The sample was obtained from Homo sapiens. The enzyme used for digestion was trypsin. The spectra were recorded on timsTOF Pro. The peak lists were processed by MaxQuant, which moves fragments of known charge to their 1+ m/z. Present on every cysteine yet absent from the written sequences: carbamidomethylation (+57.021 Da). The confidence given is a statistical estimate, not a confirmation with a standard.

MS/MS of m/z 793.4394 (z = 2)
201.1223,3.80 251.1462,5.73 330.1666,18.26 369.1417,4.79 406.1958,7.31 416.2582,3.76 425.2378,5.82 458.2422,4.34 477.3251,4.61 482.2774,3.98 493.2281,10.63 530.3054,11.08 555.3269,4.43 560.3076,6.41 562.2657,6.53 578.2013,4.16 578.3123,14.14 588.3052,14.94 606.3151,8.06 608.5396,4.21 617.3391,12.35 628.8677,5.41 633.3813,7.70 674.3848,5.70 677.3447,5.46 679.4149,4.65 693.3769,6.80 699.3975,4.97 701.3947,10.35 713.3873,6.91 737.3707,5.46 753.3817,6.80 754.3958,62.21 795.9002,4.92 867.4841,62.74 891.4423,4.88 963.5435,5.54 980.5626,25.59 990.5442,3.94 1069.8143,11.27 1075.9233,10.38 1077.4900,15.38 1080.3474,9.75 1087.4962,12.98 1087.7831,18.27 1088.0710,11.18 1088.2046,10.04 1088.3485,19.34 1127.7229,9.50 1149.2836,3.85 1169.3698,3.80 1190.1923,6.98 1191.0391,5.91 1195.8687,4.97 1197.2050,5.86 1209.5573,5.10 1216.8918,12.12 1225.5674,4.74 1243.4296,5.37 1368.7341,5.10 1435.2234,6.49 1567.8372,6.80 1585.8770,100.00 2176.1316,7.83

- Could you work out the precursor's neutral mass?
  Using (m/z − 1.00728) × 2, the mass is 1584.864 Da.

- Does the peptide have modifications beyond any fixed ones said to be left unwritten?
  No reportable modification.

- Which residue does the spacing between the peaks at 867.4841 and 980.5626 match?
  Peak-to-peak difference 113.0785; matches leucine or isoleucine (L/I), residue mass 113.0841.

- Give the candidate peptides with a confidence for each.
  SLEYLLLHSNQLR
Confidence in the match: very high

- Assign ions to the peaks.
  {"precursor+": 1585.8770, "y7+": 867.4841, "y6+": 754.3958, "y8+": 980.5626, "b3+": 330.1666, "b5-H2O+": 588.3052, "y5+": 617.3391, "y4+": 530.3054, "b4+": 493.2281, "b6-H2O+": 701.3947, "b5+": 606.3151, "internal LEY": 406.1958, "y11++": 693.3769, "y7-H2O++": 425.2378, "y8-NH3+": 963.5435, "y6-NH3+": 737.3707, "y10++": 628.8677, "y11-NH3+": 1368.7341, "y8-NH3++": 482.2774, "b2+": 201.1223, "y3+": 416.2582}

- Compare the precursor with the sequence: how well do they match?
  Compared with the calculated m/z (793.4385), the error amounts to +1.2 ppm.

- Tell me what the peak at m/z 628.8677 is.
  The ion y10++ accounts for m/z 628.8677: the last 10 residues (YLLLHSNQLR), charge 2+.

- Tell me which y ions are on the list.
  y3, y4, y5, y6, y7, y8, y10 and y11.

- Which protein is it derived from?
  Podocan (PODN, Q7Z5L7), residues 334 to 346.